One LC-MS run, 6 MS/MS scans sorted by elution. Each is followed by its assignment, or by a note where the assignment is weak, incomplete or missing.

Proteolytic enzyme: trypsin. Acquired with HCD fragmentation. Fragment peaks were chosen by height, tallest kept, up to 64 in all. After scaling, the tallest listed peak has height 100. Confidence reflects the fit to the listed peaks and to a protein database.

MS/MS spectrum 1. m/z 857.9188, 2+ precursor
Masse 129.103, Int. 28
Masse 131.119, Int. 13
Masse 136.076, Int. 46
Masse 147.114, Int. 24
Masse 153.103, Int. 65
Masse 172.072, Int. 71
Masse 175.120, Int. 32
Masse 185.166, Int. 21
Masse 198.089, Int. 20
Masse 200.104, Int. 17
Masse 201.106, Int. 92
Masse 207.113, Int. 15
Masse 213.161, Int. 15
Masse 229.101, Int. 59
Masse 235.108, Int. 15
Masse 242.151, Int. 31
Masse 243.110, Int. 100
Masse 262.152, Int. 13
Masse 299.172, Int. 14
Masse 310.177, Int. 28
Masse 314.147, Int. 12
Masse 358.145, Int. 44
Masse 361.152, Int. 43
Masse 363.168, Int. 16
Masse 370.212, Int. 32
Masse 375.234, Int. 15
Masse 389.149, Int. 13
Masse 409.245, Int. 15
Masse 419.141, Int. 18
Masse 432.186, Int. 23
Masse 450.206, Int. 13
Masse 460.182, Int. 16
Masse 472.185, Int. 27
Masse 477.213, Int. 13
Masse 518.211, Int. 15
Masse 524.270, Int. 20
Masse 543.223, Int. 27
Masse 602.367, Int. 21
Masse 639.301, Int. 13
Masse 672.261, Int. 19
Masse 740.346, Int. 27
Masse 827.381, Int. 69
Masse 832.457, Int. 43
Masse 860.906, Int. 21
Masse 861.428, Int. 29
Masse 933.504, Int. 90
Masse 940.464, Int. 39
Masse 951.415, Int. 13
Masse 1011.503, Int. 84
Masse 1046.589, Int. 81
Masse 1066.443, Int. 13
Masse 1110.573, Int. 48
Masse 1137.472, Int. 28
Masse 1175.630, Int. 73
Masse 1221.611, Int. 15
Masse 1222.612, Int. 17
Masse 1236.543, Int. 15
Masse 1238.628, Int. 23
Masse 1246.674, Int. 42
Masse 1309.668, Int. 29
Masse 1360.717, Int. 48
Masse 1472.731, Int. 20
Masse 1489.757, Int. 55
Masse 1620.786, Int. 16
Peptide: GNAYAQVAISTDDVYK [almost certain]
Ions assigned:
y_1-H2O: 129.103
Imm-Y: 136.076
y_1: 147.114
b_2: 172.072
b_3: 243.110
internal AQV: 299.172
y_2: 310.177
internal YAQ: 363.168
internal AQVA: 370.212
b_4-NH3: 389.149
y_3: 409.245
internal STDD: 419.141
b_5-NH3: 460.182
b_5: 477.213
y_4: 524.270
y_5: 639.301
y_6: 740.346
y_7: 827.381
y_8: 940.464
y_9: 1011.503
y_10: 1110.573
y_11-NH3: 1221.611
y_11-NH3 M+1: 1222.612
y_11: 1238.628
y_12: 1309.668
y_13: 1472.731

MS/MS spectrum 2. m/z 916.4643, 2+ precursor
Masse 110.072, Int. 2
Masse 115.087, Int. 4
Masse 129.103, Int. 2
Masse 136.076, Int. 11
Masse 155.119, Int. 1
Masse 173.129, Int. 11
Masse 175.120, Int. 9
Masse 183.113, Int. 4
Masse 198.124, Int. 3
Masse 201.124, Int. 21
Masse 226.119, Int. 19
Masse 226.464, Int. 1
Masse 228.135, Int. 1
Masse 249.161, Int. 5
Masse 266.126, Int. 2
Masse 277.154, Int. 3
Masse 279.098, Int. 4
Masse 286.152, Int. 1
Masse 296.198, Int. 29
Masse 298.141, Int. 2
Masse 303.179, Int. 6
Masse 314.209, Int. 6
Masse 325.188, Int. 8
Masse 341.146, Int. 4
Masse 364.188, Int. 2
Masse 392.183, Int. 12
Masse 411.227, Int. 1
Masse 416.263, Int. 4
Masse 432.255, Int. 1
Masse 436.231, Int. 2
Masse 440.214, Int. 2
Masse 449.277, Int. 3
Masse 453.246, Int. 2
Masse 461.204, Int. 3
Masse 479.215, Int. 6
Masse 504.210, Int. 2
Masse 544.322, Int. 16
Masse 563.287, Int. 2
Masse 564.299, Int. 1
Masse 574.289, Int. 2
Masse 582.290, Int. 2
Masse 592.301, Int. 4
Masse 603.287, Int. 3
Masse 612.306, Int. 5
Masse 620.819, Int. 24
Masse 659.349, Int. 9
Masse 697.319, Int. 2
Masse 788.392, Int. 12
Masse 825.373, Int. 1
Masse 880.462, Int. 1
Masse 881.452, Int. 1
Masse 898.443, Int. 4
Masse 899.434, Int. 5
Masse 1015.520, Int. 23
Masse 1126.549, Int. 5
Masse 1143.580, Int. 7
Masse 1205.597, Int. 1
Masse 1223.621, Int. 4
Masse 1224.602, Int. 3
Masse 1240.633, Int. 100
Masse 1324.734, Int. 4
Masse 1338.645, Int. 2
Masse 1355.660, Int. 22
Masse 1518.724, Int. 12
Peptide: LSIYDPQVQEDQIQR [almost certain]
Ions assigned:
Imm-Y: 136.076
a_2: 173.129
y_1: 175.120
b_2-H2O: 183.113
internal PQ-CO: 198.124
b_2: 201.124
internal PQ: 226.119
internal QV: 228.135
internal IY-CO: 249.161
internal IY: 277.154
internal YD: 279.098
y_2-NH3: 286.152
b_3-H2O: 296.198
y_2: 303.179
b_3: 314.209
internal PQV: 325.188
internal DPQ: 341.146
internal SIY: 364.188
internal IYD: 392.183
y_3: 416.263
internal DPQV: 440.214
internal PQVQ: 453.246
internal SIYD: 479.215
internal YDPQ: 504.210
y_4: 544.322
y_9-H2O²⁺: 563.287
b_5-H2O: 574.289
internal PQVQE: 582.290
b_5: 592.301
y_10-NH3²⁺: 612.306
y_10²⁺: 620.819
y_5: 659.349
internal PQVQED: 697.319
y_6: 788.392
y_7-H2O: 898.443
y_8: 1015.520
y_9-NH3: 1126.549
y_9: 1143.580
y_10: 1240.633
y_11-NH3: 1338.645
y_11: 1355.660
y_12: 1518.724

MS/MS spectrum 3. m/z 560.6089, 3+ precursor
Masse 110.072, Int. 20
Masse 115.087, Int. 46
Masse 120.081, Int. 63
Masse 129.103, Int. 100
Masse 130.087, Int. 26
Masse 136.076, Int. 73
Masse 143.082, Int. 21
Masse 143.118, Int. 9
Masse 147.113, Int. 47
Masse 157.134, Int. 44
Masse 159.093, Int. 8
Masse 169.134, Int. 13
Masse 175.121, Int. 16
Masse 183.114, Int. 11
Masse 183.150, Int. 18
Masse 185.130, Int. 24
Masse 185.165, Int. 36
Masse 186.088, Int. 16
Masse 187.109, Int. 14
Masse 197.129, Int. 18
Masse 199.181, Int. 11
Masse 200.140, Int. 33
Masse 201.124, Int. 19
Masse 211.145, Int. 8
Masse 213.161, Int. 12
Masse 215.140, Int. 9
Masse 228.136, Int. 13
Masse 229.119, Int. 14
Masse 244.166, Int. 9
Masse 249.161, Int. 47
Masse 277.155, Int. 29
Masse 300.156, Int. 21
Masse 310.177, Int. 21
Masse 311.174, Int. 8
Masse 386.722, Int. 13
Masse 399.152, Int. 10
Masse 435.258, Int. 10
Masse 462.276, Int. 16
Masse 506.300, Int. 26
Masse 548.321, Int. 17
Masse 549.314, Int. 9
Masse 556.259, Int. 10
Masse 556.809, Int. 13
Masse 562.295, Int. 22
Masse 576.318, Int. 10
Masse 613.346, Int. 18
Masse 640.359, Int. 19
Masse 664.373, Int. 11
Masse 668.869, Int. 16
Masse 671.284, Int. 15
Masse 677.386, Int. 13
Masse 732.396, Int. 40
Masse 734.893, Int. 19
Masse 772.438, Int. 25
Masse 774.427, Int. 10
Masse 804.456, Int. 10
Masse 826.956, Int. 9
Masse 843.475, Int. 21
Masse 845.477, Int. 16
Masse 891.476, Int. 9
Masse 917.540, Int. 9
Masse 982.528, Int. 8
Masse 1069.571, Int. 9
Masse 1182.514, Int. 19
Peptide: AANIKPDADIDMFMK [highly likely]
Ions assigned:
a_2: 115.087
Imm-F: 120.081
y_1-H2O: 129.103
y_1-NH3: 130.087
b_2: 143.082
y_1: 147.113
y_4: 556.259
y_5: 671.284
y_10: 1182.514

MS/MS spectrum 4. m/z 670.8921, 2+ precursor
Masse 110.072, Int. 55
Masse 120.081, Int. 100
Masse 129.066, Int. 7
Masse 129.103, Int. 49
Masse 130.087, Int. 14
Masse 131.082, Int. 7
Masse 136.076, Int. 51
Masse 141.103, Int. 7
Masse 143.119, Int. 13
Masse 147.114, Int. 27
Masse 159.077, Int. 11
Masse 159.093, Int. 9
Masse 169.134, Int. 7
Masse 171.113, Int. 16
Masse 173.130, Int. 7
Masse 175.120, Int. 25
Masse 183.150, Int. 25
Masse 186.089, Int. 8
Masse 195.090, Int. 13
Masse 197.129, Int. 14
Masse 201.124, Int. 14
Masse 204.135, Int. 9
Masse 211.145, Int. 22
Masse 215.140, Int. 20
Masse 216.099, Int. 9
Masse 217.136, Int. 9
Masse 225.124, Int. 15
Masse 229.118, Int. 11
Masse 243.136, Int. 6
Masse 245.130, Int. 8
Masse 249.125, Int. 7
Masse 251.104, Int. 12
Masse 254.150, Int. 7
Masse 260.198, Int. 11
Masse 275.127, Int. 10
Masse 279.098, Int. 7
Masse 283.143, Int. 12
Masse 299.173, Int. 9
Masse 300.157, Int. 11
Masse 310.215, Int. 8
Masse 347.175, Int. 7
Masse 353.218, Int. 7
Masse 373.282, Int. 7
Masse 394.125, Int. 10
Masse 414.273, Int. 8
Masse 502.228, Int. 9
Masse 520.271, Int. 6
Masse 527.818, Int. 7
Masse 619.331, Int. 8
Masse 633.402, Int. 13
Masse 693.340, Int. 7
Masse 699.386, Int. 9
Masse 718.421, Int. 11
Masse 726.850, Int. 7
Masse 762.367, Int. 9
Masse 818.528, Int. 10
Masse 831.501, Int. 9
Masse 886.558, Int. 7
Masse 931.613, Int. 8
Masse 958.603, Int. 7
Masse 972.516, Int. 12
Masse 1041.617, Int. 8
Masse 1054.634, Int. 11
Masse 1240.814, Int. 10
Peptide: ISVDASLAGPIIGK [about even] / LGPKDESLQILK [less likely]
The fragments do not clearly separate these candidates.
Ions assigned (top candidate):
y_1-H2O: 129.103
y_1-NH3: 130.087
y_1: 147.114
a_2: 173.130
b_2: 201.124
y_2: 204.135

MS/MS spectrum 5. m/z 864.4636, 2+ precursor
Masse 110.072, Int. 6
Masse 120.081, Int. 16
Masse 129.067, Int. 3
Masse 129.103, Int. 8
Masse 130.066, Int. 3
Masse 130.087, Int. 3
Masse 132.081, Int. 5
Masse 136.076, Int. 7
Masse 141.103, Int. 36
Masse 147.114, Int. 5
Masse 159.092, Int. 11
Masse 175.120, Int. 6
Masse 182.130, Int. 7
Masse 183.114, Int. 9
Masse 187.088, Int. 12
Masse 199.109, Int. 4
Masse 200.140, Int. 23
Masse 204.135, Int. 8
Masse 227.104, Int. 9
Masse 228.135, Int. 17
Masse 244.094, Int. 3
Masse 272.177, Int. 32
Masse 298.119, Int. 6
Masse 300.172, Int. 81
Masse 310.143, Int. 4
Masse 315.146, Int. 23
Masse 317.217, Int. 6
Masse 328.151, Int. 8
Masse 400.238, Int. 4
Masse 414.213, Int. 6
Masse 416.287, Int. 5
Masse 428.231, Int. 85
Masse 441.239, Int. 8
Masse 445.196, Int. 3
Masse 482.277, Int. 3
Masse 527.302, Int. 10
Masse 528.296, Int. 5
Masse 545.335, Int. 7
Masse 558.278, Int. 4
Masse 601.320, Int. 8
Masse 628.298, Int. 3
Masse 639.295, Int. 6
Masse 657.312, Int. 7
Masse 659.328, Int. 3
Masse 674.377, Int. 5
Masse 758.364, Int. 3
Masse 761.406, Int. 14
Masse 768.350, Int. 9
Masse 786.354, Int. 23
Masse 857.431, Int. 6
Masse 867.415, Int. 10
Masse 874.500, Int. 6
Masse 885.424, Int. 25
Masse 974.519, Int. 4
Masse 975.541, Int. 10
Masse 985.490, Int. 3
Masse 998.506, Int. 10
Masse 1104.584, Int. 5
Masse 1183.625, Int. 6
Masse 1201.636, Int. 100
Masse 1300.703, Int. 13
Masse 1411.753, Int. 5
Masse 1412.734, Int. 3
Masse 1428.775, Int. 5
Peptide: LWQVPETLSEEVLGK [almost certain]
Ions assigned:
y_1-H2O: 129.103
y_1-NH3: 130.087
y_1: 147.114
Imm-W: 159.092
internal PE-CO: 199.109
internal QV-CO: 200.140
y_2: 204.135
internal PE: 227.104
internal QV: 228.135
a_2: 272.177
b_2: 300.172
internal PET-H2O: 310.143
internal WQ: 315.146
y_3: 317.217
internal PET: 328.151
a_3: 400.238
internal WQV: 414.213
y_4: 416.287
b_3: 428.231
internal PETL: 441.239
internal SEEV: 445.196
b_4: 527.302
y_5-NH3: 528.296
y_5: 545.335
y_11²⁺: 601.320
internal PETLSE: 657.312
y_6: 674.377
y_7: 761.406
y_8: 874.500
y_9: 975.541
y_10: 1104.584
y_11-H2O: 1183.625
y_11: 1201.636
y_12: 1300.703
y_13-NH3: 1411.753
y_13: 1428.775

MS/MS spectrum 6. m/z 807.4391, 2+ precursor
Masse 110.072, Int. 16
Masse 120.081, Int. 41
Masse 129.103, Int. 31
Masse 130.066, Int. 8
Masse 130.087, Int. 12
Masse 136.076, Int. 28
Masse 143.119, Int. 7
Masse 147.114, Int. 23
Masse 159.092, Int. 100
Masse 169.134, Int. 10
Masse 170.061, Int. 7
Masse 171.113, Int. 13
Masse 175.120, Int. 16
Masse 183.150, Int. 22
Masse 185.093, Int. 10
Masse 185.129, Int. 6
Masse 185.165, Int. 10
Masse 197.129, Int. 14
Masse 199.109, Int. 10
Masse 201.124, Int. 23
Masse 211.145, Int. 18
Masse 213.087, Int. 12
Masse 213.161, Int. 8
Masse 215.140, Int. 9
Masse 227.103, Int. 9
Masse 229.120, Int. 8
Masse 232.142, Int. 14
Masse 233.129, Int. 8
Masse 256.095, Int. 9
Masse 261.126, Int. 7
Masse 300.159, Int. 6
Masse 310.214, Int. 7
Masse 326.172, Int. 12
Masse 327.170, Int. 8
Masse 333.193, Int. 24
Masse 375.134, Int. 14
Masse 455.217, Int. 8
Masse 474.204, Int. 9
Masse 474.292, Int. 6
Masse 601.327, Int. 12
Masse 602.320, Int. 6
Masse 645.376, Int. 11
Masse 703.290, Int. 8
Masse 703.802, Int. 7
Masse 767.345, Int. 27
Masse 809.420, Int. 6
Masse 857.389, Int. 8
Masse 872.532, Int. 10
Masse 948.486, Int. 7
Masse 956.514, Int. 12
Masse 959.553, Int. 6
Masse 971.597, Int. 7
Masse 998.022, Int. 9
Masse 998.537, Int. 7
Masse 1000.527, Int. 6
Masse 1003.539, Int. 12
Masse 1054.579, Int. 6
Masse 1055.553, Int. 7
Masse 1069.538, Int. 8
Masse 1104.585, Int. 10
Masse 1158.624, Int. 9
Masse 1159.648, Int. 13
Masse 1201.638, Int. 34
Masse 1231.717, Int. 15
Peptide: DPLESIDSGLLVVEK [highly likely]
Ions assigned:
y_1-H2O: 129.103
y_1-NH3: 130.087
y_1: 147.114
a_2: 185.093
b_2: 213.087
b_3: 326.172
b_4: 455.217
y_4: 474.292
b_8: 857.389
y_9: 959.553
y_11: 1159.648